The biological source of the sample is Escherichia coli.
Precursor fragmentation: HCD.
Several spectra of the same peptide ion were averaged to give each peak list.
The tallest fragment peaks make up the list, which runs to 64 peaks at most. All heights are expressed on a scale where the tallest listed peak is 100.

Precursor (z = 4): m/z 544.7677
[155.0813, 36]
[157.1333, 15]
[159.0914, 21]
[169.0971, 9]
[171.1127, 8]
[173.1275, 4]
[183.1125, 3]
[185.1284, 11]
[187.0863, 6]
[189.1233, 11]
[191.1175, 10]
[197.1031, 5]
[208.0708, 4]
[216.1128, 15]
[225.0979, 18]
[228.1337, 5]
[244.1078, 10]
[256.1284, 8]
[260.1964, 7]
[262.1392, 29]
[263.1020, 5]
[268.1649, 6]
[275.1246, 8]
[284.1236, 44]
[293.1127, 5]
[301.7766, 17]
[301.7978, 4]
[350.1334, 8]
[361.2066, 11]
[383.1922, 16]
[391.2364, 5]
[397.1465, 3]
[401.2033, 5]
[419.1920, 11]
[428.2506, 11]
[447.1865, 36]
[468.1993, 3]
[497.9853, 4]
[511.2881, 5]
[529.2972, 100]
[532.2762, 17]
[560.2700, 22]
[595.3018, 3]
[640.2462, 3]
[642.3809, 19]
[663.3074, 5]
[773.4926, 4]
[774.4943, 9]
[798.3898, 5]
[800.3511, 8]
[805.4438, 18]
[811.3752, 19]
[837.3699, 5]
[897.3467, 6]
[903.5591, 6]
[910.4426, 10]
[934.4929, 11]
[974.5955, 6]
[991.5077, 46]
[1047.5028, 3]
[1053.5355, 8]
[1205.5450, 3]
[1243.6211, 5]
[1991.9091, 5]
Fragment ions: a2 at 157.1333 | b2 at 185.1284 | y4 at 595.3018 | y6 at 811.3752 | y7 at 910.4426 | y8 at 1047.5028 | y10 at 1243.6211 | y16 at 1991.9091
Putative peptide: IAFDQN[Deamidated]DKPVHVSELFC[Carbamidomethyl]R, probability 90% or LGWSHGDQEIFTREEMIK, probability 5%
Mods: deamidation on N6 and carbamidomethylation on C17; Calculated mass: 2175.0419 Da; Matched intensity: 9%; Bonds covered: 6 of 17